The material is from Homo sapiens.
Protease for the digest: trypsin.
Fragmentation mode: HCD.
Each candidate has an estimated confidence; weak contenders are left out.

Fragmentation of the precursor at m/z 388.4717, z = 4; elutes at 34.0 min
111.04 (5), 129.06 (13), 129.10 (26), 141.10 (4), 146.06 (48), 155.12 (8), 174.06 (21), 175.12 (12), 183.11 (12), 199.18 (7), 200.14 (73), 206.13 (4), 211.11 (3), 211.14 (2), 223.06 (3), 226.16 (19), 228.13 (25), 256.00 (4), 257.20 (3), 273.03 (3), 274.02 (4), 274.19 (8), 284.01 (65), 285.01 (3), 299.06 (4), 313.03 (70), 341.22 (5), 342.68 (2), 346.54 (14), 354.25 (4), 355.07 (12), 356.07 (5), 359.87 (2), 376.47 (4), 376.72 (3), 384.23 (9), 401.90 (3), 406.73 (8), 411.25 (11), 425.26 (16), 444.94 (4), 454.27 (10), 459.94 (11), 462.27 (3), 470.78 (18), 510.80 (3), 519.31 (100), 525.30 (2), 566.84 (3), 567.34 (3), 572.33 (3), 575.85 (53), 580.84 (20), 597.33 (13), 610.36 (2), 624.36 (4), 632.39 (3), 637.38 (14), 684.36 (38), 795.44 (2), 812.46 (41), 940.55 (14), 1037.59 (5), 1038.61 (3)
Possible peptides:
1) [+42.0106]-MNILPKKSWHVR	99%
PTMs: acetylation on the N-terminus; Molecular formula: C71H115N21O16S; Mass error: +1.6 ppm; Explained intensity: 64%; Source protein: Leukocyte receptor cluster member 1 (LENG1, Q96BZ8); Residues the ladder does not order: none
Fragment assignments:
- 146.06: a1
- 174.06: b1
- 175.12: y1
- 200.14: internal NI-28
- 206.13: y3^2
- 211.14: internal LP
- 226.16: internal PK
- 228.13: internal NI
- 257.20: internal KK
- 274.19: y2
- 341.22: internal NIL
- 342.68: y5^2
- 346.54: y8^3
- 354.25: internal PKK
- 384.23: y9^3
- 406.73: y6^2
- 411.25: y3
- 425.26: b7-18^2
- 459.94: y11^3
- 462.27: y7-17^2
- 470.78: y7^2
- 510.80: y8-17^2
- 519.31: y8^2
- 566.84: y9-18^2
- 567.34: y9-17^2
- 575.85: y9^2
- 597.33: y4
- 632.39: y10^2
- 684.36: y5
- 812.46: y6
- 940.55: y7